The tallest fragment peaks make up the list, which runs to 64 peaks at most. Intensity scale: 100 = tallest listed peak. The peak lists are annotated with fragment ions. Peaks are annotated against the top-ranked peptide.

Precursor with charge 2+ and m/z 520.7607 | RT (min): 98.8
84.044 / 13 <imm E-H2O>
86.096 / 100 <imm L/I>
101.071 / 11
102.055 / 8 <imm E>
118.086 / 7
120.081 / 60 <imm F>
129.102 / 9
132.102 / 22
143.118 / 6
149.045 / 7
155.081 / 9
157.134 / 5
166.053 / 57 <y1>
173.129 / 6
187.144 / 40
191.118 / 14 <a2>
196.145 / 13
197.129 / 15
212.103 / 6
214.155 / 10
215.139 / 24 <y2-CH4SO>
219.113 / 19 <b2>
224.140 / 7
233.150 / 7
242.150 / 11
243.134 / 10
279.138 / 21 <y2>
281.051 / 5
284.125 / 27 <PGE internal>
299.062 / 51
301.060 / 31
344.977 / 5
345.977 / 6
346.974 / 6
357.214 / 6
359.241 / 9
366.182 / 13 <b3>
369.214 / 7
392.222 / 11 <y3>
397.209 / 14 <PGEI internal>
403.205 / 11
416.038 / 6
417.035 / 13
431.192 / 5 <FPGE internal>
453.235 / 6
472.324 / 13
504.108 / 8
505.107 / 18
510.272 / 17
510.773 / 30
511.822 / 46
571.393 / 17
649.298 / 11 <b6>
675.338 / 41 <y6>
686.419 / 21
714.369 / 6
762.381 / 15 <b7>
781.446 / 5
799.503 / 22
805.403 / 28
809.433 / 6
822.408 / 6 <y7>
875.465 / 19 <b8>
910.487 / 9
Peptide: FAFPGEILM(ox), probability 99%
Molecular formula: C50H73N9O13S; Calculated mass: 1039.5049 Da; Precursor mass error: +1.9 ppm; Intensity explained: 44%; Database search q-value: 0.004; Taxon: Homo sapiens
Another precursor seems to contribute: QLLDVLARL/2 at m/z 520.83, with 132.10 is y1, 242.15 is b2, 359.24 is y3, 472.32 is y4, 571.39 is y5, 686.42 is y6, 799.50 is y7

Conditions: Origin (species): Homo sapiens. Sample details: run type: fraction series; strain: SK-N-MC expressing HLA-A*02:01; material: cells; health: Ewing sarcoma; treatment: interferon gamma; dose: 100 IU/mL; time: 24 h; extract: HLA class I peptides (bb7.2 immunoprecipitation); fraction: 1. No protease step here; the peptides were measured undigested. Fragmentation by HCD; spectra measured on Orbitrap Fusion.